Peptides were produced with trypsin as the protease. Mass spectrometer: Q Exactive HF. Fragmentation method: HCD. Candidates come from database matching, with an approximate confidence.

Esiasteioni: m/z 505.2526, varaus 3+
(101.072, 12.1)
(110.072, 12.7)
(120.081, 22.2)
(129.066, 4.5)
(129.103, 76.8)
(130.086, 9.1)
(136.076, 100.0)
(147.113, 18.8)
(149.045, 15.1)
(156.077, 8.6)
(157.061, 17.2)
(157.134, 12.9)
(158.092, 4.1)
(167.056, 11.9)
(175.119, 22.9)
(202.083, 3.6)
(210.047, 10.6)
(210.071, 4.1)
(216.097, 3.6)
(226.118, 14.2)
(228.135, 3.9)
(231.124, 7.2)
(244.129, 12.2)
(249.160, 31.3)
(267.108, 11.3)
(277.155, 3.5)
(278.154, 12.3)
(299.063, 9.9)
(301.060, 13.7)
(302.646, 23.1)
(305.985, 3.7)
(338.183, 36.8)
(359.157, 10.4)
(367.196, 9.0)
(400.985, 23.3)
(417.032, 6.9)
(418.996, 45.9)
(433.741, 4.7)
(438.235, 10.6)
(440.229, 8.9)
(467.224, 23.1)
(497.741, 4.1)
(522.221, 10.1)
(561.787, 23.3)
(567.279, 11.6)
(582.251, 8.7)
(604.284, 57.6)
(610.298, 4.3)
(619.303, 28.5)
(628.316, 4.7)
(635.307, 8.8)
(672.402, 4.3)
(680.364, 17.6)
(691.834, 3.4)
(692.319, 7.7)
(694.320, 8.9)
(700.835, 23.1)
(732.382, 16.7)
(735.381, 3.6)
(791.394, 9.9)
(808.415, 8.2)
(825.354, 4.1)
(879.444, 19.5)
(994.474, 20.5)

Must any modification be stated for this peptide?
The answer is no.

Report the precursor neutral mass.
1512.736 Da. Working: subtract the proton mass 1.00728 from the m/z, then multiply by 3.

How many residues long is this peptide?
It contains 11 residues.

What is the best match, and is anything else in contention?
1. LYDKDFKHEYR [99%]

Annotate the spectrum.
110.072 immonium H
120.081 immonium F
136.076 immonium Y
158.092 y1-NH3
175.119 y1
244.129 internal DK
249.160 a2
267.108 internal HE
277.155 b2
302.646 y4 2+
338.183 y2
359.157 internal DKD
440.229 y6 2+
467.224 y3
497.741 y7 2+
522.221 internal YDKD
561.787 y8 2+
604.284 y4
610.298 y9-H2O 2+
619.303 y9 2+
635.307 b5
691.834 y10-H2O 2+
692.319 y10-NH3 2+
700.835 y10 2+
732.382 y5
879.444 y6
994.474 y7